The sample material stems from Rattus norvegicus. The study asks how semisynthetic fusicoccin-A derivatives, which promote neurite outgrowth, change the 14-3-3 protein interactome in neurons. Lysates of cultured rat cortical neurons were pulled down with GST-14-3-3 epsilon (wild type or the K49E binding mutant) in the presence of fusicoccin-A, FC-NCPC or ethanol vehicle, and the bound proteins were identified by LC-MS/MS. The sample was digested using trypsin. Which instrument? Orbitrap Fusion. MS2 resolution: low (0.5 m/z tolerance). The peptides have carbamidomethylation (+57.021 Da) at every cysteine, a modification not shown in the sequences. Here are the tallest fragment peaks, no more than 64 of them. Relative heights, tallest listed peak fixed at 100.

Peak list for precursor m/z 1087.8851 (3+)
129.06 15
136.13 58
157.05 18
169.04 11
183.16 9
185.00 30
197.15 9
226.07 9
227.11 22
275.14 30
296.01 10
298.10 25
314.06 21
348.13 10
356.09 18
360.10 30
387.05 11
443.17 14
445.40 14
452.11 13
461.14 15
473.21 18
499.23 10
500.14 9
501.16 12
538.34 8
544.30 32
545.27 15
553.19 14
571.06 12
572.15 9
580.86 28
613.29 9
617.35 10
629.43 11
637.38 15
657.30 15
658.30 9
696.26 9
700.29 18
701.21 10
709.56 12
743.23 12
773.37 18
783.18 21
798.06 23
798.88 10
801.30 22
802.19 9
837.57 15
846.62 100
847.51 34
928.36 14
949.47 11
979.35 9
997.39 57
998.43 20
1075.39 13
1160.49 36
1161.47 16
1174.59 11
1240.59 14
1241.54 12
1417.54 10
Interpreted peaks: 275.14 y(2) +KK | 617.35 y(5) +VQD | 949.47 y(8) +GQF | 1240.59 y(11) +GPH | 798.06 y(15)(2+) | 846.62 y(16)(2+) +P | 185.00 b(2) +SP | 314.06 b(3) +E | 443.17 b(4) +E | 571.06 b(6) +GA | 700.29 b(7) +E | 801.30 b(8) +T | 997.39 b(10) +PV | 1160.49 b(11) +Y | 129.06 y(1)-H2O | 837.57 y(16)-H2O(2+) | 296.01 b(3)-H2O | 553.19 b(6)-H2O | 979.35 b(10)-H2O | 157.05 a(2) | 136.13 imm Y | 701.21 b(7) M+1 | 802.19 b(8) M+1 | 998.43 b(10) M+1 | 1161.47 b(11) M+1 | 1241.54 y(11) M+1
Suggested sequence: SPEEGAETPVYLALLPPGAEGPHGQFVQDKK
Confidence in the match: 0.99
Runners-up: -
Formula: C147H225N37O47; Mass error: -0.6 ppm; Matched intensity: 52%; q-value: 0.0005; Precursor neutral mass: 3260.633 Da